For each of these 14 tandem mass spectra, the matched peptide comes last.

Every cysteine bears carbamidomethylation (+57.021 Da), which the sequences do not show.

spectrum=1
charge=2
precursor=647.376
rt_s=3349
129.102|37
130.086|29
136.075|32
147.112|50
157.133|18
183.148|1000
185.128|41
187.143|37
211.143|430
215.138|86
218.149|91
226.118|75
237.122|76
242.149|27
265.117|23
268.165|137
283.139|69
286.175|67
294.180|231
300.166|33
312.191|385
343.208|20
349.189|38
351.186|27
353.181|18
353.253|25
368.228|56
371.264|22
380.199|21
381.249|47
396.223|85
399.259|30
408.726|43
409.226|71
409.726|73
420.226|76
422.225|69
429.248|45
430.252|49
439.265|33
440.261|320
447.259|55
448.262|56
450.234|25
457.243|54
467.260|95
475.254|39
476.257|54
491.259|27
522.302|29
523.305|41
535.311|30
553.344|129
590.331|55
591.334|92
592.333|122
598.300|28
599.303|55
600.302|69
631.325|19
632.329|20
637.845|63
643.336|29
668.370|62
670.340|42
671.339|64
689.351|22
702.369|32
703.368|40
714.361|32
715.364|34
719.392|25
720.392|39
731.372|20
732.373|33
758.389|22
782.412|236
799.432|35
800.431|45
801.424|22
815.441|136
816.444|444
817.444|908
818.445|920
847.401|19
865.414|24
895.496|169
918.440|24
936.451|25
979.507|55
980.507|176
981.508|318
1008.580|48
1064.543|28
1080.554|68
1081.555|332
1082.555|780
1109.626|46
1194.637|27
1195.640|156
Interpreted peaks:
157.13,a2
185.13,b2
268.17,b3-H2O
286.18,b3
343.21,y3
371.26,a4
381.25,b4-H2O
399.26,b4
440.26,y4
553.34,y5
668.37,y6
782.41,y7
895.50,y8
1008.58,y9
1109.63,y10
Candidates, best first:
1. LATLLNDIPPAR - good
Backbone bonds with an ion: 8 of 11; Precursor neutral mass: 1292.737 Da; Residues the ladder does not order: L1-A2, P10-R12

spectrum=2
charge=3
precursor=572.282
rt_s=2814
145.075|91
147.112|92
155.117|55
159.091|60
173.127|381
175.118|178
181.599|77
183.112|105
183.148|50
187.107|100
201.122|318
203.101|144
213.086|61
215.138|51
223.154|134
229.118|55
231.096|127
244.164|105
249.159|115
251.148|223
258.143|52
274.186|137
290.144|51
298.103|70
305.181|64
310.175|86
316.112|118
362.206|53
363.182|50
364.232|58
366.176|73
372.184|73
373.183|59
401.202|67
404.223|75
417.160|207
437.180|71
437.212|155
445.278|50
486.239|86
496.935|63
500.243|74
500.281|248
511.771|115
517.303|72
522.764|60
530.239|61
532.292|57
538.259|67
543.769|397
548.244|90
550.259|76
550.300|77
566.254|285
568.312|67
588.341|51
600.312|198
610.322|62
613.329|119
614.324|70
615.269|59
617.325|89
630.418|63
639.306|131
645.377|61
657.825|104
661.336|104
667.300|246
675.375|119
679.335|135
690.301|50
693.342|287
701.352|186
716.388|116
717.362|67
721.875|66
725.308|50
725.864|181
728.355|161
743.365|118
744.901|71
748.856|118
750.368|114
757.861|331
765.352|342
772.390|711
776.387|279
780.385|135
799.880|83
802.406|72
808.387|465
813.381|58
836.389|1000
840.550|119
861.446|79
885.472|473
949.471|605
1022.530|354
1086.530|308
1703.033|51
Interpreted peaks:
173.13,a2
175.12,y1
183.11,b2-H2O
201.12,b2
290.14,y2
298.10,int. EAD-H2O
316.11,int. EAD
364.23,int. IHI
366.18,int. DIH
373.18,y3-CH4SO
401.20,b4
417.16,int. TEAD
437.18,y3
437.21,int. ADIH
511.77,y9-CH4SO^2
543.77,y9^2
550.26,y4
568.31,y10-CH4SO^2
600.31,y10^2
614.32,y5-CH4SO
657.83,y11^2
693.34,y12^2
701.35,y6-CH4SO
725.86,y13-CH4SO^2
748.86,y13-H2O^2
757.86,y13^2
765.35,y6
772.39,y7-CH4SO
776.39,y14-CH4SO^2
799.88,y14-NH3^2
808.39,y14^2
836.39,y7
861.45,b8-H2O
885.47,y8-CH4SO
949.47,y8
1022.53,y9-CH4SO
1086.53,y9
Candidates, best first:
1. VTEADIHIASQLM[Oxidation]DR - firm
Backbone bonds with an ion: 13 of 14; Precursor neutral mass: 1713.824 Da; Residues the ladder does not order: S10-Q11

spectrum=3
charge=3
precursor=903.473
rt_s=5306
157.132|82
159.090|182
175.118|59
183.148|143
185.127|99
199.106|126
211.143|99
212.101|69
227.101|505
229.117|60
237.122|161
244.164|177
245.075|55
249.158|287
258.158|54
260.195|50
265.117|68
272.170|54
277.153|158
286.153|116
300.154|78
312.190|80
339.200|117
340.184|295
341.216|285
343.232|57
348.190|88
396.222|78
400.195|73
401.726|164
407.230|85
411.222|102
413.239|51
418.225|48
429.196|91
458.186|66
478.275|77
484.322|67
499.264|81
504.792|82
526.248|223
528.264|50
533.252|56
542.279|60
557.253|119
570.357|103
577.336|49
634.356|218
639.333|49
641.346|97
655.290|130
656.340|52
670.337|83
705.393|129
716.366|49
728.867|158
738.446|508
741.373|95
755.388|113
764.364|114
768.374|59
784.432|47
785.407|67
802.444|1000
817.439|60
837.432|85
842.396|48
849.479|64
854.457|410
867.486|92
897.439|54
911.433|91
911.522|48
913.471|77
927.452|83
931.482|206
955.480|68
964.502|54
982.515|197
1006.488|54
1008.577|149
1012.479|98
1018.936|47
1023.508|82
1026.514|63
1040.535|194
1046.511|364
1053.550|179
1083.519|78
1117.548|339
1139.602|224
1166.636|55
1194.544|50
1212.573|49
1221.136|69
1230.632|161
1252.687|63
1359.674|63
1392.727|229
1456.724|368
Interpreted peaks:
157.13,a2
159.09,imm(W)
183.15,int. LP-CO
185.13,b2
199.11,int. PE-CO
211.14,int. LP
227.10,int. PE
229.12,int. ID
245.08,int. DE
258.16,int. VW-CO
260.20,y2
286.15,int. VW
300.15,int. IAD
340.18,int. LPE
343.23,y3-CH4SO
396.22,int. PAGGL
400.20,int. NVW
401.73,y8^2
407.23,y3
411.22,int. PEIA
413.24,b4
429.20,int. EIAD
458.19,int. DEVN
499.26,int. VNVW
526.25,int. PEIAD
542.28,b5
570.36,y6-CH4SO
577.34,y5
634.36,y6
641.35,b6
655.29,int. PEIADE
705.39,y7
728.87,y14^2
738.45,y8-CH4SO
755.39,b7
785.41,y15^2
802.44,y8
837.43,b8-NH3
854.46,b8
867.49,y9-CH4SO
913.47,y9-H2O
931.48,y9
982.52,y10-CH4SO
1023.51,b9-NH3
1040.54,b9
1046.51,y10
1053.55,y11-CH4SO
1117.55,y11
1139.60,b10
1166.64,y12-CH4SO
1230.63,y12
1252.69,b11
1359.67,y13
1392.73,y14-CH4SO
1456.72,y14
Candidates, best first:
1. ALIDEVNVWVLPEIADEPAGGLM[Oxidation]LK - firm
Backbone bonds with an ion: 20 of 24; Precursor neutral mass: 2707.397 Da; Residues the ladder does not order: A1-L2, I3-D4, G21-L22, L24-K25

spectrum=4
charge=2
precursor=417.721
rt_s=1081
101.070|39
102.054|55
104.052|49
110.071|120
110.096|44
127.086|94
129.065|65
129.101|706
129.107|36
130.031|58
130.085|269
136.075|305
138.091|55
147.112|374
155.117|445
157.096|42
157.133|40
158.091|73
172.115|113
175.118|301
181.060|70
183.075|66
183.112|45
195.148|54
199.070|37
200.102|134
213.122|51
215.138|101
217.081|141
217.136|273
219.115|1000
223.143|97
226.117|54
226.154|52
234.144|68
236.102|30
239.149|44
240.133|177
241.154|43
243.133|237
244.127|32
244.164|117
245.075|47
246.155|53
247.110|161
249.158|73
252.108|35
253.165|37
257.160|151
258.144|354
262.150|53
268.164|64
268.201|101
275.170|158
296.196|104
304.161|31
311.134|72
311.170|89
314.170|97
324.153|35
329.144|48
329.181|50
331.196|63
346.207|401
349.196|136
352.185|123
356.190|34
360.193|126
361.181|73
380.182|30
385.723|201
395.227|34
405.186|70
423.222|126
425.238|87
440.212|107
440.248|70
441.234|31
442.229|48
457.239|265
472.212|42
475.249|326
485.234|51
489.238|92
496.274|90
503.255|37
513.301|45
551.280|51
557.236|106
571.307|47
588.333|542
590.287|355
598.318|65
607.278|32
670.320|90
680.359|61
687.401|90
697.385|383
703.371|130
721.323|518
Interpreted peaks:
101.07,imm(Q)
102.05,imm(E)
104.05,imm(M)
129.10,y1-H2O
130.09,y1-NH3
147.11,y1
183.11,b2-CH4SO
219.12,a2
247.11,b2
257.16,y2-H2O
258.14,y2-NH3
275.17,y2
296.20,b3-CH4SO
311.13,int. EAQ-H2O
314.17,int. LEA
329.14,int. EAQ
329.18,y3-NH3
346.21,y3
360.19,b3
385.72,p-CH4SO^2
425.24,b4-CH4SO
442.23,int. LEAQ
457.24,y4-H2O
475.25,y4
489.24,b4
496.27,b5-CH4SO
571.31,y5-NH3
588.33,y5
670.32,b6-H2O
687.40,y6
Candidates, best first:
1. M[Oxidation]VLEAQK - firm
Backbone bonds with an ion: 6 of 6; Precursor neutral mass: 833.427 Da; Residues the ladder does not order: none

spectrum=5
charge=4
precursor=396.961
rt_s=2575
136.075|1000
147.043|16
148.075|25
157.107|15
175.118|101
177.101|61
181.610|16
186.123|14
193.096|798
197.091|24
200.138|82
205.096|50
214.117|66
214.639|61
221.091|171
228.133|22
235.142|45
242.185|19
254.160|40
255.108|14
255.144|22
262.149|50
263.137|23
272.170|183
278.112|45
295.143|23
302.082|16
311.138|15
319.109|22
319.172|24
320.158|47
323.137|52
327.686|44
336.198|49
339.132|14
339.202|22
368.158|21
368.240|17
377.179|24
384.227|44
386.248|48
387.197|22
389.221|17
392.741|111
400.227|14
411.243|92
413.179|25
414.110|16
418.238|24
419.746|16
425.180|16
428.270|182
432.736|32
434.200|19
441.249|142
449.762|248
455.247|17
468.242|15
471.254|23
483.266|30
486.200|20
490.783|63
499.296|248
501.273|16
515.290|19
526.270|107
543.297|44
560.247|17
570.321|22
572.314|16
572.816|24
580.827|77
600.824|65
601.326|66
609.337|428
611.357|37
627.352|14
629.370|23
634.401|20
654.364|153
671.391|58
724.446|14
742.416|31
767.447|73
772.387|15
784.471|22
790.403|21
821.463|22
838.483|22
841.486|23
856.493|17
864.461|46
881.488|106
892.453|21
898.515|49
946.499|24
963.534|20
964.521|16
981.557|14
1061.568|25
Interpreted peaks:
136.08,imm(Y)
157.11,y1-H2O
175.12,y1
177.10,a2
186.12,int. VN-CO
193.10,int. GY-CO
200.14,int. NL-CO
205.10,b2
214.12,int. VN
214.64,y3^2
221.09,int. GY
228.13,int. NL
235.14,int. YV-CO
242.19,int. LK
254.16,y2-H2O
255.14,y2-NH3
263.14,int. YV
272.17,y2
278.11,int. GYG
320.16,int. GYV
327.69,y5-NH3^2
336.20,y5^2
368.16,b3
377.18,int. YVN
384.23,y6-NH3^2
392.74,y6^2
400.23,int. KDR
411.24,y3-NH3
425.18,b4
428.27,y3
434.20,int. GYVN
441.25,y7-NH3^2
449.76,y7^2
471.25,int. NLKD
490.78,y8-NH3^2
499.30,y8^2
526.27,y4-NH3
543.30,y4
572.31,y9-NH3^2
580.83,y9^2
600.82,y10-NH3^2
601.33,y10-NH3^2 13C
609.34,y10^2
654.36,y5-NH3
671.39,y5
767.45,y6-NH3
784.47,y6
881.49,y7-NH3
898.52,y7
Candidates, best first:
1. FGYGYVNLKDRPR - firm
Backbone bonds with an ion: 11 of 12; Precursor neutral mass: 1583.815 Da; Residues the ladder does not order: F1-G2

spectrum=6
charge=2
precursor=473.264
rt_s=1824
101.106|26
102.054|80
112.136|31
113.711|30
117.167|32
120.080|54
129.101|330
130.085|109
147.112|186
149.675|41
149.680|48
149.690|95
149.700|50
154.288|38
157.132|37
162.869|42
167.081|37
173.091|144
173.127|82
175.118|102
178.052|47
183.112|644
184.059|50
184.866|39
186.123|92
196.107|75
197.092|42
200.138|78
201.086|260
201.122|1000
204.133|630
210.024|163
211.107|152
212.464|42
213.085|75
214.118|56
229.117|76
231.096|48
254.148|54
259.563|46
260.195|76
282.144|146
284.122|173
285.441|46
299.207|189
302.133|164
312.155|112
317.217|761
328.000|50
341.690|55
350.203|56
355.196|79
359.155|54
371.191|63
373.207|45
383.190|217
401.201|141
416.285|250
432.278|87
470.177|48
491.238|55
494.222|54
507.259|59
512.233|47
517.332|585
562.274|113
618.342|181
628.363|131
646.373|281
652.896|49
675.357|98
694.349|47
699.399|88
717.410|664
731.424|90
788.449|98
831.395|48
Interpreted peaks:
101.11,imm(K)
102.05,a1
129.10,y1-H2O
130.09,y1-NH3
147.11,y1
173.09,int. AE-CO
186.12,y2-H2O
201.09,int. AE
201.12,a2
204.13,y2
211.11,b2-H2O
213.09,int. ET-H2O
229.12,b2
231.10,int. ET
282.14,b3-H2O
284.12,int. AET-H2O
299.21,y3-H2O
302.13,int. AET
317.22,y3
350.20,y7-H2O^2
401.20,int. VAET
416.29,y4
512.23,b5-H2O
517.33,y5
628.36,y6-H2O
646.37,y6
699.40,y7-H2O
717.41,y7
Candidates, best first:
1. EVAETVLGK - firm
Backbone bonds with an ion: 7 of 8; Precursor neutral mass: 944.513 Da; Residues the ladder does not order: E1-V2

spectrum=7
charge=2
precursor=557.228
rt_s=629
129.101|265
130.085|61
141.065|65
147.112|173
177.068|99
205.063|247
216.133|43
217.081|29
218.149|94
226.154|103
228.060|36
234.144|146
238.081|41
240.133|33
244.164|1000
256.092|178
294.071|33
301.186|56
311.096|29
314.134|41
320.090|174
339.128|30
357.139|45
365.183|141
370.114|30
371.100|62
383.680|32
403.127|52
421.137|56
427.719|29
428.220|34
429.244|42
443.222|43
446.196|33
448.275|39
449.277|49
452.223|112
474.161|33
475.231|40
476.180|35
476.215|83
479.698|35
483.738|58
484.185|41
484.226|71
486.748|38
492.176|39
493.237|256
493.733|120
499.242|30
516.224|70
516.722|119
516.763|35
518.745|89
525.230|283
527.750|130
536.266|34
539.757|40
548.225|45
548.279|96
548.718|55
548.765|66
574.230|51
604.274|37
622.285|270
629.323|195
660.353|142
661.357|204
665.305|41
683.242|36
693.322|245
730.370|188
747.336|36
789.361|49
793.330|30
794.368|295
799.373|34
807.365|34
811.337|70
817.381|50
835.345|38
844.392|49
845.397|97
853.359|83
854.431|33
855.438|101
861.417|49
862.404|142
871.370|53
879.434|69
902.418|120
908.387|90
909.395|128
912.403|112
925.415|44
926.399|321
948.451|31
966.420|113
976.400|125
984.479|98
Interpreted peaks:
129.10,y1-H2O
130.09,y1-NH3
141.07,b2-CH4SO
147.11,y1
177.07,a2
205.06,b2
218.15,y2
256.09,b3-CH4SO
301.19,y3-CH4SO
320.09,b3
357.14,b4-CH4SO
365.18,y3
403.13,b4-H2O
421.14,b4
429.24,y4-CH4SO
446.20,y8-H2O^2
474.16,b5-H2O
475.23,y4-H2O
476.18,int. AEQM[Oxidation]
476.22,y4-NH3
492.18,b5
493.24,y4
525.23,p-CH4SO^2
548.23,p-H2O^2
548.72,p-NH3^2
604.27,y5-H2O
622.29,y5
629.32,y6-CH4SO
693.32,y6
730.37,y7-CH4SO
794.37,y7
845.40,y8-CH4SO
902.42,y9-CH4SO
909.40,y8
966.42,y9
Candidates, best first:
1. M[Oxidation]GDTAEQM[Oxidation]AK - firm
Backbone bonds with an ion: 9 of 9; Precursor neutral mass: 1112.441 Da; Residues the ladder does not order: none

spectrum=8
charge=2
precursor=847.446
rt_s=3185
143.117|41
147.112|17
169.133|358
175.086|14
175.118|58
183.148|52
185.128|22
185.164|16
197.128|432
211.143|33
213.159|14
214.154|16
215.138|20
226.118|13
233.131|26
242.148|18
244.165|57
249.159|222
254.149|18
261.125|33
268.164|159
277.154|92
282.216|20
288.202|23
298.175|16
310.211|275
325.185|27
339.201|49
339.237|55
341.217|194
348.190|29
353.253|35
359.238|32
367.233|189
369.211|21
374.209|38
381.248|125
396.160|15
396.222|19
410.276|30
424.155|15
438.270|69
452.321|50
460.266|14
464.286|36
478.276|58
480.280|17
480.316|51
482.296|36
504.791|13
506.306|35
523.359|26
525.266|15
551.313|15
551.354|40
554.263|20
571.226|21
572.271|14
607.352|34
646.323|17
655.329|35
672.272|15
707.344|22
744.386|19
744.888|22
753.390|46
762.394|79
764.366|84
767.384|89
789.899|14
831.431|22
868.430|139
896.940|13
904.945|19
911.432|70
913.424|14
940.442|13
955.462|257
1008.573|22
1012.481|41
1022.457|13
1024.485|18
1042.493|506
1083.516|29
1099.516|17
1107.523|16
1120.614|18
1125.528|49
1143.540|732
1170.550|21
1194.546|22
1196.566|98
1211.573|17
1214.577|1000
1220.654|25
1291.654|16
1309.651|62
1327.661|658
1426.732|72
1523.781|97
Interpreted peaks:
143.12,a2
169.13,int. PV-CO
175.12,y1
183.15,int. IP-CO
185.13,int. IA
185.16,int. VI-CO
197.13,int. PV
211.14,int. IP
213.16,int. VI
268.16,b3
288.20,y2
310.21,int. IPV
339.24,a4
359.24,y3
367.23,b4
381.25,int. PVIA
452.32,a5
480.32,b5
482.30,int. PVIAT
506.31,y4
523.36,a6
551.35,b6
572.27,y10^2
607.35,y5
655.33,y12-H2O^2
753.39,y14-H2O^2
762.39,y14^2
767.38,y6
868.43,y7
955.46,y8
1024.49,y9-H2O
1042.49,y9
1125.53,y10-H2O
1143.54,y10
1196.57,y11-H2O
1214.58,y11
1309.65,y12-H2O
1327.66,y12
1426.73,y13
1523.78,y14
Candidates, best first:
1. GIPVIATSSTCTFALR - firm
Backbone bonds with an ion: 14 of 15; Precursor neutral mass: 1692.877 Da; Residues the ladder does not order: G1-I2

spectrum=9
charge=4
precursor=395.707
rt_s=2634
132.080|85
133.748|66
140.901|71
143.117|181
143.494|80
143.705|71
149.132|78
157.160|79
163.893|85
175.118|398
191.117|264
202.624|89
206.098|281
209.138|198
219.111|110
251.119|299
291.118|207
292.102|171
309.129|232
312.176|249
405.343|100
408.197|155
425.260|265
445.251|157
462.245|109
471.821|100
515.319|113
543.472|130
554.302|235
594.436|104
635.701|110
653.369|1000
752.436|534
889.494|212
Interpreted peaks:
175.12,y1
191.12,int. FA-CO
219.11,int. FA
251.12,a2
309.13,int. GNH
312.18,y2
408.20,int. VGNH
425.26,y3
445.25,y7^2
554.30,y4
653.37,y5
752.44,y6
889.49,y7
Candidates, best first:
1. MFAAVGNHVVELHR - firm
Backbone bonds with an ion: 7 of 13; Precursor neutral mass: 1578.799 Da; Residues the ladder does not order: M1-N7

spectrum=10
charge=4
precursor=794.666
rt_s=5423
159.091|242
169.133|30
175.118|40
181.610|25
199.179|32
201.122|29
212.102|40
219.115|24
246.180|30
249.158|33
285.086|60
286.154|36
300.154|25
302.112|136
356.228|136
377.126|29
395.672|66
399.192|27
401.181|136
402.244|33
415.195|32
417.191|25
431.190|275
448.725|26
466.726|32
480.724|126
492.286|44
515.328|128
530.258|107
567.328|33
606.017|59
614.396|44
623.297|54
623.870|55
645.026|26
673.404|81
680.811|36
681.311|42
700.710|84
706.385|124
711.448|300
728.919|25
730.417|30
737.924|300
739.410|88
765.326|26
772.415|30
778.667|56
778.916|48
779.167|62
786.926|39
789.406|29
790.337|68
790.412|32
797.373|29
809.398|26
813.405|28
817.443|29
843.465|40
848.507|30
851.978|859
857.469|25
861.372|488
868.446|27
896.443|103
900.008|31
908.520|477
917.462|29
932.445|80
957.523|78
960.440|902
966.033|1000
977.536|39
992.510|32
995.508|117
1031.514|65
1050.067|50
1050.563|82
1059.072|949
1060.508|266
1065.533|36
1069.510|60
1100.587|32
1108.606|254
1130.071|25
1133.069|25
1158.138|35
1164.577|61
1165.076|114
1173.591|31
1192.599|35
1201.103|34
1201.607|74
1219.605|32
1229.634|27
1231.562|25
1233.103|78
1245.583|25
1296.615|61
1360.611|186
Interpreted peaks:
159.09,imm(W)
175.12,y1
219.12,a2
286.15,int. VW
300.15,int. EAV
302.11,int. WD
356.23,y6^2
395.67,b6^2
401.18,int. VWD
402.24,y3
415.20,int. WDI
431.19,b7^2
480.72,b8^2
492.29,y12^3
515.33,y4
530.26,b9^2
567.33,y9^2
606.02,y15^3
614.40,y5
623.30,b10^2
623.87,y10^2
673.40,y11^2
680.81,b11^2
681.31,b11^2 13C
706.39,y17^3
711.45,y6
728.92,y12-H2O^2
737.92,y12^2
739.41,y18^3
778.67,p-CH4SO^4
778.92,p-CH4SO^4 13C
779.17,p-CH4SO^4 13C2
786.93,y13-NH3^2
790.34,b6
790.41,p-NH3^4
797.37,b7-CH4SO
843.47,y14-NH3^2
848.51,y7
851.98,y14^2
861.37,b7
896.44,b8-CH4SO
900.01,y15-NH3^2
908.52,y15^2
932.45,a8
957.52,y16-NH3^2
960.44,b8
966.03,y16^2
995.51,b9-CH4SO
1050.07,y17-H2O^2
1050.56,y17-NH3^2
1059.07,y17^2
1108.61,y18^2
1158.14,y19^2
1164.58,b19^2
1165.08,b19^2 13C
1233.10,b20^2
1245.58,b10
1296.62,b11-CH4SO
1360.61,b11
Candidates, best first:
1. M[Oxidation]VEREEAVVWDILDEVIREHPVLLNR - firm
Backbone bonds with an ion: 17 of 25; Precursor neutral mass: 3174.635 Da; Residues the ladder does not order: M1-E6, L13-D14, R18-E19, L24-N25

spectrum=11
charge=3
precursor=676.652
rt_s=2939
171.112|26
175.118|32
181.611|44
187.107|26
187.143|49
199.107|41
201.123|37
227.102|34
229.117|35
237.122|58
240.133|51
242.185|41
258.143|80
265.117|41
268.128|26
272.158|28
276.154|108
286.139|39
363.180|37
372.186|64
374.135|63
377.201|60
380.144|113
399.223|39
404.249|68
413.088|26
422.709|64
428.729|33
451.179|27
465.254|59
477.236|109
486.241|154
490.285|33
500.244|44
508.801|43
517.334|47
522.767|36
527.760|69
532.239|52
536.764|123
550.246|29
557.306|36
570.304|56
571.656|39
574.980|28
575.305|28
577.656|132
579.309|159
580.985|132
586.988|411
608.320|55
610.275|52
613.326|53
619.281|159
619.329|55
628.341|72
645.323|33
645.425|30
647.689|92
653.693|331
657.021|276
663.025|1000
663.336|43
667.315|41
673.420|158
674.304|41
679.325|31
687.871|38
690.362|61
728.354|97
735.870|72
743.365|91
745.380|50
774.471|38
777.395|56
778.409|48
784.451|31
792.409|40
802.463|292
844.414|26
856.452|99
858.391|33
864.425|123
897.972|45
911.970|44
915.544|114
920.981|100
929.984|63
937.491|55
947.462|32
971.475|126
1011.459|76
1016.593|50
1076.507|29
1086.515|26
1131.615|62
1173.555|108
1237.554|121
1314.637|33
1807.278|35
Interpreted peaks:
171.11,b2
258.14,y2-H2O
272.16,b3
276.15,y2
377.20,y3
490.29,y4
532.24,b5-H2O
550.25,b5
610.28,y11-H2O^2
619.28,y11^2
619.33,y5
645.32,b6-H2O
663.34,b6
674.30,y12-H2O^2
690.36,y6
777.40,y7
864.43,y8
947.46,y9-CH4SO
1011.46,y9
1076.51,y10-CH4SO
1173.56,y11-CH4SO
1237.55,y11
Candidates, best first:
1. VATYDLQPEM[Oxidation]SSAELTEK - firm
Backbone bonds with an ion: 13 of 17; Precursor neutral mass: 2026.934 Da; Residues the ladder does not order: V1-A2, Y4-D5, P8-E9, E17-K18

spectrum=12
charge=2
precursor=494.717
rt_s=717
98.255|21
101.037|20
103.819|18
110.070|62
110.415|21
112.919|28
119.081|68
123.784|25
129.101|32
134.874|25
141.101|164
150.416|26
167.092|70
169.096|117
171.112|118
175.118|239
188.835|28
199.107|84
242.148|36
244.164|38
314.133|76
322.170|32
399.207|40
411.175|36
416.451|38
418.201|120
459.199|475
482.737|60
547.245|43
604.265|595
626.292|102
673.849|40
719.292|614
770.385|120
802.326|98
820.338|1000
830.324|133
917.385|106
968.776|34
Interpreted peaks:
141.10,a2
169.10,b2
171.11,int. PT-CO
175.12,y1
199.11,int. PT
242.15,a3
314.13,int. PTD
418.20,y3
459.20,y8^2
547.25,y4
604.27,y5
719.29,y6
802.33,y7-H2O
820.34,y7
917.39,y8
Candidates, best first:
1. APTDGEQDR - firm
Backbone bonds with an ion: 7 of 8; Precursor neutral mass: 987.419 Da; Residues the ladder does not order: Q7-D8

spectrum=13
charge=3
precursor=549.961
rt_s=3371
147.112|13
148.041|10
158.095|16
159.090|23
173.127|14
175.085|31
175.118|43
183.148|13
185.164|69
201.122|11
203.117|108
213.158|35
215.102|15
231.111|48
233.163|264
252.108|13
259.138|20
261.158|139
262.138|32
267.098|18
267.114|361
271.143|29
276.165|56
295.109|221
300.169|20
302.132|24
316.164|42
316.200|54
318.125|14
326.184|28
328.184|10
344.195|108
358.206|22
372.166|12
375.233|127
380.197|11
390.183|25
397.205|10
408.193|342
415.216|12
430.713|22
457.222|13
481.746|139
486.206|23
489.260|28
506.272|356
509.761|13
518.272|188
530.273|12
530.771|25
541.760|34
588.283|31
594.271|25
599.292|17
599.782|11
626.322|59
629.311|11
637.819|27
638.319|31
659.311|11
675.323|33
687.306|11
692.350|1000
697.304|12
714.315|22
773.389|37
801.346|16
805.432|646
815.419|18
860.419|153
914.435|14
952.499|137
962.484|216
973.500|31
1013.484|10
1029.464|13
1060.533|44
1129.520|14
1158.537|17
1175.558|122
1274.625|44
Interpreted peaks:
147.11,y1
233.16,a2
261.16,b2
262.14,y2
430.71,y7^2
489.26,y4
530.77,y9^2
588.28,y10^2
626.32,y5
637.82,y11^2
638.32,y11^2 13C
773.39,y6
860.42,y7
973.50,y8
1060.53,y9
1158.54,y10-NH3
1175.56,y10
1274.63,y11
Candidates, best first:
1. LFIVDSISFHNIDK - firm
Backbone bonds with an ion: 11 of 13; Precursor neutral mass: 1646.861 Da; Residues the ladder does not order: L1-F2, N11-I12

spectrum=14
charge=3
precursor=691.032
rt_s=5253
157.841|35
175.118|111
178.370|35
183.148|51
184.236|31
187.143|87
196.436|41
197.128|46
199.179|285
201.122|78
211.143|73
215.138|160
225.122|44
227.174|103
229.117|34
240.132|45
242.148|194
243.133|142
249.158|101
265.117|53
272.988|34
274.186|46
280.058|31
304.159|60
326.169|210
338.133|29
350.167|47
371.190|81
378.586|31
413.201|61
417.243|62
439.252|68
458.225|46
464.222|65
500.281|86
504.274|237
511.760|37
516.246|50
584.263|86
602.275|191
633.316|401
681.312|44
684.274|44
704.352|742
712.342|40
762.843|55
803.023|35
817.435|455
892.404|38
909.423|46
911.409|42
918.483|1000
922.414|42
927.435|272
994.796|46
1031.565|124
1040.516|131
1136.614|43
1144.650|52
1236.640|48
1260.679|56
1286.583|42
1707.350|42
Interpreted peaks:
175.12,y1
183.15,int. PI-CO
187.14,int. IT-CO
197.13,int. IT-H2O
199.18,int. LI-CO
201.12,int. SL
211.14,int. PI
215.14,int. IT
225.12,b2-NH3
227.17,int. LI
229.12,int. ID
242.15,b2
243.13,int. LE
304.16,y2
326.17,int. PID
371.19,b3
413.20,int. SPID
417.24,y3
439.25,int. PIDL
458.23,b4
504.27,y4
584.26,b6-H2O
602.28,b6
633.32,y5
681.31,b7-H2O
704.35,y6
817.44,y7
909.42,b9-H2O
918.48,y8
927.44,b9
1031.57,y9
1040.52,b10
1144.65,y10
1236.64,b12-H2O
Candidates, best first:
1. LQESGSPIDLITLAESLER - firm
Backbone bonds with an ion: 14 of 18; Precursor neutral mass: 2070.074 Da; Residues the ladder does not order: L1-Q2, G5-S6, P7-D9

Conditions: Digest: trypsin. Recorded with HCD fragmentation (instrument: Orbitrap Fusion Lumos).